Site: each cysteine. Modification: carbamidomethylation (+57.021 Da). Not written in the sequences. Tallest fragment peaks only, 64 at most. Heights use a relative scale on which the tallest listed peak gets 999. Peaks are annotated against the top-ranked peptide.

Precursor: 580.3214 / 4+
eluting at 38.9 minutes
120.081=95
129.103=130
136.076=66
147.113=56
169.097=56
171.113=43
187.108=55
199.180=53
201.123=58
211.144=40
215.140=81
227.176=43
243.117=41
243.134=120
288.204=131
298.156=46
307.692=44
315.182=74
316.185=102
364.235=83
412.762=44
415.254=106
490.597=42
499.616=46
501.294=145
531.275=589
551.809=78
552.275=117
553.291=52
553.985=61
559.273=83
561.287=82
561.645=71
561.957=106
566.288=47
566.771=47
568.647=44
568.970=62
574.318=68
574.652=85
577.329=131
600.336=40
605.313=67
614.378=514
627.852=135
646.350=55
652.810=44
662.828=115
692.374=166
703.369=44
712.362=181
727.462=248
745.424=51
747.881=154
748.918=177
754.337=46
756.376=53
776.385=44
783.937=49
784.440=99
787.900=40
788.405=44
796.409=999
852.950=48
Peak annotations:
288.204,y(2) +LR
703.369,y(6)
605.313,y(10) 2+
662.828,y(11) 2+ +D
712.362,y(12) 2+ +V
747.881,y(13) 2+ +A
796.409,y(14) 2+ +P
531.275,y(14) 3+
852.950,y(15) 2+ +L
568.970,y(15) 3+
501.294,b(4)
614.378,b(5) +I
307.692,b(5) 2+
727.462,b(6) +L
364.235,b(6) 2+
412.762,b(7) 2+ +P
553.291,y(9)-NH3 2+
787.900,y(14)-NH3 2+
169.097,int(PA)
171.113,int(AV)
187.108,int(SV)
199.180,int(IL-CO)
211.144,int(LP)
227.176,int(IL)
136.076,immonium Y
788.405,y(14)-NH3 2+ isotope
ID: HHILILPAVDSYQKSVNDLR
Confidence: 90%
Elemental formula: C104H168N30O30
Mass error: +1.0 ppm
Explained intensity: 57%
Backbone bonds with an ion: 9 of 19

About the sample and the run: Experimental condition: run type: standard. Fragment ions were generated by HCD. No biological sample was used; the peptides were synthesised.